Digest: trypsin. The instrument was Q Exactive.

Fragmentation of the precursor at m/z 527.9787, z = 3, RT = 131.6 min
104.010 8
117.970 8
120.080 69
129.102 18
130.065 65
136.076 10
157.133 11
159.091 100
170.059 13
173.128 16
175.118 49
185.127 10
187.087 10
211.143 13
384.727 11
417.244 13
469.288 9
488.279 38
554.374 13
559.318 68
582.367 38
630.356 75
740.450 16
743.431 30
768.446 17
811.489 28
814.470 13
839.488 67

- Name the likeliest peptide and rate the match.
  {"ARAGLLWALAAALER": "99%"}

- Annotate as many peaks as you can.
  175.12 y1
417.24 y3
488.28 y4
559.32 y5
630.36 y6
743.43 y7
814.47 y8
469.29 b5
582.37 b6
768.45 b7
384.73 b7^2+
839.49 b8
554.37 a6
740.45 a7
811.49 a8
157.13 int(AL-28)
185.13 int(AL)
159.09 imm(W)

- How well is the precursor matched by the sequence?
  Theoretical m/z 527.9790; mass error -0.5 ppm.

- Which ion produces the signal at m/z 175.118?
  The m/z 175.118 peak is y1, meaning the last residue (R), charge 1+.

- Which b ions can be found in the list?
  b5, b6, b7 and b8.

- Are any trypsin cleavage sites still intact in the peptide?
  Total missed: 1 (after R2).